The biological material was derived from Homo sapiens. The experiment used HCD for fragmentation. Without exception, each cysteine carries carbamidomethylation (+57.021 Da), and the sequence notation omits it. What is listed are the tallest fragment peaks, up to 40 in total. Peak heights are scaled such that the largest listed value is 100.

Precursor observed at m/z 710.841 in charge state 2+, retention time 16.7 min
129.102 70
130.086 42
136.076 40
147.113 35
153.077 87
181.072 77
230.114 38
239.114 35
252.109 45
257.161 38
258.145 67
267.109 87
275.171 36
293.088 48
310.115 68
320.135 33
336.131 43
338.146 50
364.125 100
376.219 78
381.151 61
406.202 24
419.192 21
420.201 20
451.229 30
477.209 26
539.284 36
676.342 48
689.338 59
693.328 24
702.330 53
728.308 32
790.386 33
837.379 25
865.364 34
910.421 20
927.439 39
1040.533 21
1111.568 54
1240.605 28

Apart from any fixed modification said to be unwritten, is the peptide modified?
Yes. To be listed: carbamylation on the N-terminus.

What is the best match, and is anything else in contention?
(+43.01)-HEALHNHYTQK
Match probability: 0.99

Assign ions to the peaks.
129.10  y1-H2O
130.09  y1-NH3
136.08  imm Y
147.11  y1
153.08  a1
181.07  b1
230.11  int. TQ
252.11  int. HN
257.16  y2-H2O
258.15  y2-NH3
275.17  y2
310.12  b2
376.22  y3
381.15  b3
451.23  int. EALH
539.28  y4
676.34  y5
702.33  p-NH3^2
728.31  b6-NH3
790.39  y6
865.36  b7-NH3
910.42  y7-NH3
927.44  y7
1040.53  y8
1111.57  y9
1240.61  y10

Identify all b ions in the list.
b1, b2 and b3.